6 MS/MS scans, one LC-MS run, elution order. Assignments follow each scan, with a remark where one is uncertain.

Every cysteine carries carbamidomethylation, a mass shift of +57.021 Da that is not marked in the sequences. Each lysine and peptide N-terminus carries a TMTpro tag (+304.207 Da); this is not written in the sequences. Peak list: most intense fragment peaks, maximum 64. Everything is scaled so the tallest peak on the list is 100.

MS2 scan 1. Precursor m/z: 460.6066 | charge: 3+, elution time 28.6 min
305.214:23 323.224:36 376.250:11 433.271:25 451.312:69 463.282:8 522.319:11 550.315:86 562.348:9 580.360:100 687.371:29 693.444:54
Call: TGSHLEK (85%)
Order not shown by the fragments: T1-G2, E6-K7
Fragment ions:
580.36 → y2
550.32 → b3
693.44 → y3
687.37 → b4
305.21 → whole tag
522.32 → a3
562.35 → y2-H2O
463.28 → b2

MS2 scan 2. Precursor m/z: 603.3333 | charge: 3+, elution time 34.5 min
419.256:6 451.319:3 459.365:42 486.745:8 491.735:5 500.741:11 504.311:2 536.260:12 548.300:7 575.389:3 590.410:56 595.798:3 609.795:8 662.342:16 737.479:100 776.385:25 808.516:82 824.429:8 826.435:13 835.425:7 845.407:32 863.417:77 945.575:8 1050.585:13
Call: unassigned

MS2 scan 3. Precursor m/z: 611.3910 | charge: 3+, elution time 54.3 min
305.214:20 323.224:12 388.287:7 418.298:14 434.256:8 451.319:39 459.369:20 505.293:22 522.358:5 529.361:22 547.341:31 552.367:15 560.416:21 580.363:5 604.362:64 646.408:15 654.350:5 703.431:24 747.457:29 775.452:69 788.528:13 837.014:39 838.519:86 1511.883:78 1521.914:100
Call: unknown

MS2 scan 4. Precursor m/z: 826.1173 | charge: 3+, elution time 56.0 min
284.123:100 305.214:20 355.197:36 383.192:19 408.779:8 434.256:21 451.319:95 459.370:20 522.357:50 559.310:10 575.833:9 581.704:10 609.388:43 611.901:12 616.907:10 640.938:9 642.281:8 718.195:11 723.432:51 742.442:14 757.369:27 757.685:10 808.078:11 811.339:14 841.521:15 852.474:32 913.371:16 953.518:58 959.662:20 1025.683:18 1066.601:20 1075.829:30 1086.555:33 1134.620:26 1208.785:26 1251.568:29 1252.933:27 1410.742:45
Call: MSREVQVFEITENSAK (99%)
Order not shown by the fragments: M1-V7, F8-E9
Fragment ions:
451.32 → y1
953.52 → y6
723.43 → y4
522.36 → y2
1410.74 → b9
609.39 → y3
852.47 → y5
1134.62 → b7
1066.60 → y7
305.21 → whole tag

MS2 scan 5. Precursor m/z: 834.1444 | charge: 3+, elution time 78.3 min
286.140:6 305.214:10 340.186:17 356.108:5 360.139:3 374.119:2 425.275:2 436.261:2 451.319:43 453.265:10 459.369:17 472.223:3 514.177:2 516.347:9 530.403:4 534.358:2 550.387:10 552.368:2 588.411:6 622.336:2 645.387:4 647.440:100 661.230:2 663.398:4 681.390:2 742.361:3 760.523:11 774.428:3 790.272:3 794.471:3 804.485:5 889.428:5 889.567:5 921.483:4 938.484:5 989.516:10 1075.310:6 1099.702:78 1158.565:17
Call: not identified

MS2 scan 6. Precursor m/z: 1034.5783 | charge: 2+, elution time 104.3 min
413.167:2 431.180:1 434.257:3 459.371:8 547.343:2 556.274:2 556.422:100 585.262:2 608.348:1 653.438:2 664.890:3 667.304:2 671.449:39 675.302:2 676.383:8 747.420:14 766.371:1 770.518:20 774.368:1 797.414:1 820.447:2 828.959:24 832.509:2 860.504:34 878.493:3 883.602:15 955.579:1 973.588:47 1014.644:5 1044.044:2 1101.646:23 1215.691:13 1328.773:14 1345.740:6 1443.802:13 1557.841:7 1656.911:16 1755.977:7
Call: no confident match

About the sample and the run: Origin (species): Homo sapiens. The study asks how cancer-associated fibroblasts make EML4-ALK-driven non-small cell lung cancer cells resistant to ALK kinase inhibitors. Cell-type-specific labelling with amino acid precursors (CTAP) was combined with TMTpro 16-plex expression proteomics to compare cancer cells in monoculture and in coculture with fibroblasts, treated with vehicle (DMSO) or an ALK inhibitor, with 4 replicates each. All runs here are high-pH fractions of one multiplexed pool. Recorded for this sample: run type: fraction series; extract: whole proteome (no phospho-enrichment); tmt channels: vehicle (DMSO) or ALK inhibitor (AL1), monoculture or coculture with fibroblasts, 4 replicates each; fraction: 14. The peptides come from proteins digested with trypsin. The mass spectrometer was Q Exactive.